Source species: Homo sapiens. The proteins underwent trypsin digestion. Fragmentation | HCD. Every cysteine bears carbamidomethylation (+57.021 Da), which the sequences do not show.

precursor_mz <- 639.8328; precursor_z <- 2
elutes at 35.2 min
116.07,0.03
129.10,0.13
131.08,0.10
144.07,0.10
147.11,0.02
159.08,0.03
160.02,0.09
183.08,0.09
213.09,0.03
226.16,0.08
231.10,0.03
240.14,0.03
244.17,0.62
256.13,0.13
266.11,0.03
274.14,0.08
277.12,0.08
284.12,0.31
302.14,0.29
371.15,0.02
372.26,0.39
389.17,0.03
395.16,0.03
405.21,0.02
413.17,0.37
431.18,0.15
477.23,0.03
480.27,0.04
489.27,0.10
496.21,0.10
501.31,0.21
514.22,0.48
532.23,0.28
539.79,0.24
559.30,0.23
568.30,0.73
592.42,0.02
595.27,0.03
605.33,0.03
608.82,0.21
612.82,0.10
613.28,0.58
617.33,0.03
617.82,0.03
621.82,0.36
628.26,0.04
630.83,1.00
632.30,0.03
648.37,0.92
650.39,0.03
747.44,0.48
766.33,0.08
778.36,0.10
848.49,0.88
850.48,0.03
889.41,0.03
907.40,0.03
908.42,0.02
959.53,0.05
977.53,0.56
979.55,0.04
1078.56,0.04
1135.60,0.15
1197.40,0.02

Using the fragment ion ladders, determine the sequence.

The precursor ion at m/z 639.8328 carries charge 2+, so its neutral mass is 1277.651 Da.

We read the y series from the C-terminus, starting from water plus a proton (19.018):
y1 147.11: +128.09 = K
y2 244.17: +97.06 = P
y3 372.26: +128.09 = K
y4 501.31: +129.05 = E
y5 648.37: +147.06 = F
y6 747.44: +99.07 = V
y7 848.49: +101.05 = T
y8 977.53: +129.04 = E
y10 1135.60: +158.07 = possibly A + S, or G + T (order not shown)
Last y ion to MH+: 143.06 = T with the terminal +42.01

We read the b series from the N-terminus, starting from a proton (1.007):
b1 144.07: +143.06 = T with the terminal +42.01
b3 302.14: +158.07 = possibly A + S, or G + T (order not shown)
b4 431.18: +129.04 = E
b5 532.23: +101.05 = T
b7 778.36: +246.13 = possibly F + V (order not shown)
b8 907.40: +129.04 = E
From the last b ion to the whole peptide (MH+, less water): 353.25 = a gap, left open

Sequence with mass gaps: (+42.01)-T[158.07]ETVFEKPK.

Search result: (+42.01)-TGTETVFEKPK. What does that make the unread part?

- GT: calculated 158.069, observed 158.07
Calculated mass 1277.650 Da; observed 1277.651 Da.

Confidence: 0.99
Matched peaks: 116.07 [a1], 129.10 [y1-18], 131.08 [int(GT-28)], 144.07 [b1], 147.11 [y1], 159.08 [int(GT)], 183.08 [b2-18], 213.09 [int(TE-18)], 226.16 [y2-18], 231.10 [int(TE)], 244.17 [y2], 274.14 [a3], 277.12 [int(FE)], 284.12 [b3-18], 302.14 [b3], 372.26 [y3], 389.17 [int(GTET)], 405.21 [int(FEK)], 413.17 [b4-18], 431.18 [b4], 477.23 [int(ETVF)], 480.27 [y8-18^2], 489.27 [y8^2], 501.31 [y4], 514.22 [b5-18], 532.23 [b5], 539.79 [y9^2], 559.30 [y10-18^2], 568.30 [y10^2], 613.28 [b6-18], 630.83 [precursor-18^2], 648.37 [y5], 747.44 [y6], 778.36 [b7], 848.49 [y7], 907.40 [b8], 959.53 [y8-18], 977.53 [y8], 1135.60 [y10]